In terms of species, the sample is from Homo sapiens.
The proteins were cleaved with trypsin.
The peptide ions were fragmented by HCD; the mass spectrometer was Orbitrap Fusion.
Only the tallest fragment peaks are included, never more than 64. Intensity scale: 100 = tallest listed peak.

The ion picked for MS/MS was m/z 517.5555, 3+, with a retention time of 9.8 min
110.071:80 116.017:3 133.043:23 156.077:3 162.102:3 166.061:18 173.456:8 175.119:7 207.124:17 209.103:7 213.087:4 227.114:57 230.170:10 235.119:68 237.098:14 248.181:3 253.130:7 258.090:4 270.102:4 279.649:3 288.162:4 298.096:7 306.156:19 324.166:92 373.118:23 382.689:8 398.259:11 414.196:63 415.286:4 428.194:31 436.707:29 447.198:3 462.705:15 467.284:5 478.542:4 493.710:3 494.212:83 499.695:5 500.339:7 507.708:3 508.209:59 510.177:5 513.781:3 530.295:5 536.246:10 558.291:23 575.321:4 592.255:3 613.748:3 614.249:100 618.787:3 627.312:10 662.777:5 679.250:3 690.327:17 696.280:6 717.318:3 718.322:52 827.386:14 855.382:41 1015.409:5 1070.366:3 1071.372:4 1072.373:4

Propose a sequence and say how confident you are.
(+229.16)-PAC(+57.02)C(+57.02)HC(+57.02)PDPHA 0.99

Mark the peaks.
614.249 (b8(2+)), 324.166 (y3), 110.071 (Imm-H), 235.119 (internal PH), 508.209 (b6(2+)), 227.114 (y2), 718.322 (b4), 855.382 (b5), 428.194 (b5(2+)), 133.043 (Imm-C(cam)), 558.291 (b3), 373.118 (internal C(+57.02)PD), 306.156 (y3-18), 690.327 (a4), 207.124 (internal PH-28), 827.386 (a5), 398.259 (b2), 536.246 (y5), 230.170 (intact tag), 298.096 (internal C(+57.02)H), 209.103 (y2-18), 696.280 (y6), 530.295 (a3), 662.777 (b9(2+)), 510.177 (internal HC(+57.02)PD), 1015.409 (b6), 213.087 (internal PD), 258.090 (internal C(+57.02)P), 270.102 (internal C(+57.02)H-28), 447.198 (internal PDPH)